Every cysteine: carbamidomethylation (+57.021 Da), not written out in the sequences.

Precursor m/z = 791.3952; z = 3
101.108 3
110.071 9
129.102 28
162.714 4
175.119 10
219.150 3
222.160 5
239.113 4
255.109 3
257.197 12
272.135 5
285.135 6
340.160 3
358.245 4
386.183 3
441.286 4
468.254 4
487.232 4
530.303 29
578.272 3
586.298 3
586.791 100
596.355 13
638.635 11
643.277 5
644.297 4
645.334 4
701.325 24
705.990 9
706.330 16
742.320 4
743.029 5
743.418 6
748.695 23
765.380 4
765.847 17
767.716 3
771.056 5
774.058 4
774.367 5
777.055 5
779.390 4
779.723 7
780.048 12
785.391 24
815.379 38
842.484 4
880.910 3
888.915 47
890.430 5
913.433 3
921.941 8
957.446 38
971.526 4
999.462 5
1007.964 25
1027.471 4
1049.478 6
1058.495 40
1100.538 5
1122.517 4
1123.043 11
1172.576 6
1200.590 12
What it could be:
1. KKTTHFVEGGDAGNREDQINR, 99%
Calculated monoisotopic mass: 2371.1629 Da
Backbone bonds with an ion: 14 of 20
Source protein: Large ribosomal subunit protein uL30 (RPL7, P18124)
Organism: Homo sapiens
Order not shown by the fragments: A12-R15, Q18-N20
Identified fragments: a1 at 101.108, immonium H at 110.071, b2(2+) at 129.102, y1 at 175.119, internal-TH at 239.113, b2 at 257.197, y2-NH3 at 272.135, internal-HF at 285.135, internal-TTH at 340.160, b3 at 358.245, internal-THF at 386.183, b4-H2O at 441.286, internal-KTTH at 468.254, internal-TTHF at 487.232, y4 at 530.303, y10-NH3(2+) at 578.272, y10(2+) at 586.791, b5 at 596.355, y11(2+) at 644.297, y5 at 645.334, y13(2+) at 701.325, b6 at 743.418, y20(3+) at 748.695, y14(2+) at 765.847, y6 at 774.367, prec-H2O(3+) at 785.391, y15(2+) at 815.379, b7 at 842.484, y16(2+) at 888.915, b17(2+) at 921.941, y17(2+) at 957.446, b8 at 971.526, y18-NH3(2+) at 999.462, y18(2+) at 1007.964, y19-H2O(2+) at 1049.478, y19(2+) at 1058.495, y10 at 1172.576, b11 at 1200.590

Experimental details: Biological source: Homo sapiens. Experimental condition: treatment: untreated. The sample was digested using trypsin. The fragmentation method was HCD, and the measurements were made on Orbitrap Exploris 240.